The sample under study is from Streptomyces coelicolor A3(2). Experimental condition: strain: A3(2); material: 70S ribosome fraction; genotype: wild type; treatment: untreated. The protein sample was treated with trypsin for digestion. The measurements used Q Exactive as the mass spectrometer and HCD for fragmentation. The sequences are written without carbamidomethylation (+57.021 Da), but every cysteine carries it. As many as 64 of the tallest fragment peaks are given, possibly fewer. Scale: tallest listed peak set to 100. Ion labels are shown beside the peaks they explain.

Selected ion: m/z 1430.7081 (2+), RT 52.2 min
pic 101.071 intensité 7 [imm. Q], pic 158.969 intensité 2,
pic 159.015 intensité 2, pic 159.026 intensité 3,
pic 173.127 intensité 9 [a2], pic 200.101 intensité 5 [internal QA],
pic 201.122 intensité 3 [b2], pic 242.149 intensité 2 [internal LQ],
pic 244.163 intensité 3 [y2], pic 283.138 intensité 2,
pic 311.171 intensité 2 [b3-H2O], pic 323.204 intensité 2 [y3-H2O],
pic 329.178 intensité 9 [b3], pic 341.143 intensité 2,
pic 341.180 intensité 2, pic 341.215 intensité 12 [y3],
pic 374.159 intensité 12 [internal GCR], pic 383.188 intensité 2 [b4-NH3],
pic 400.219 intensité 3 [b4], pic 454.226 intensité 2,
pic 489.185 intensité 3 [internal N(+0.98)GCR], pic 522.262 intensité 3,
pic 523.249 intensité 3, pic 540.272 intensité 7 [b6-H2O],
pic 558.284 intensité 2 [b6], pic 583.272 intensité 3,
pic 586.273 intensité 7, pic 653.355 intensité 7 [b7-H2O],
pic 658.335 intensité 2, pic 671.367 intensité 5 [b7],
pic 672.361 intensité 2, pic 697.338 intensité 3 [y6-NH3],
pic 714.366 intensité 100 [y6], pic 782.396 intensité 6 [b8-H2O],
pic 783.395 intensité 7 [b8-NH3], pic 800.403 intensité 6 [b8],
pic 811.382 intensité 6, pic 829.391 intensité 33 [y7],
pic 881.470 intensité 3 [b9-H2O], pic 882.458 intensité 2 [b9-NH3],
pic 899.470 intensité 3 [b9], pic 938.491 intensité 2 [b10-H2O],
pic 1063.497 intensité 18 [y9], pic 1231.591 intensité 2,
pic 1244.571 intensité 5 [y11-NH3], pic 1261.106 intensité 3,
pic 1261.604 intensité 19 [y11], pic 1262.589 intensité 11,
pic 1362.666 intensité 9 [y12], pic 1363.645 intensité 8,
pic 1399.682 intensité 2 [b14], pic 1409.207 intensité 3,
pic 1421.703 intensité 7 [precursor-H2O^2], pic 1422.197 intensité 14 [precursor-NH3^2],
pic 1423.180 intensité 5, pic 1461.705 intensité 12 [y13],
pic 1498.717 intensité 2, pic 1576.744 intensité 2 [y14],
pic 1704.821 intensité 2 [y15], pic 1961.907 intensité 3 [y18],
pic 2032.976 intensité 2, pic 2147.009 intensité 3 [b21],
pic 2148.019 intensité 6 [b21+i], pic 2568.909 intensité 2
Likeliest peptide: SLQATGLEVGSIQDVTPTPHN(+0.98)GCRPPK
Probability correct: 95%
Modifications: deamidation on N21
Elemental formula: C121H198N36O42S
Error: -5.9 ppm
Backbone bonds with an ion: 17 of 26
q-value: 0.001
From protein: Small ribosomal subunit protein uS11 (rpsK, P72403)
Protein positions: 104-130
Organism: Streptomyces coelicolor
Observed mass: 2859.402 Da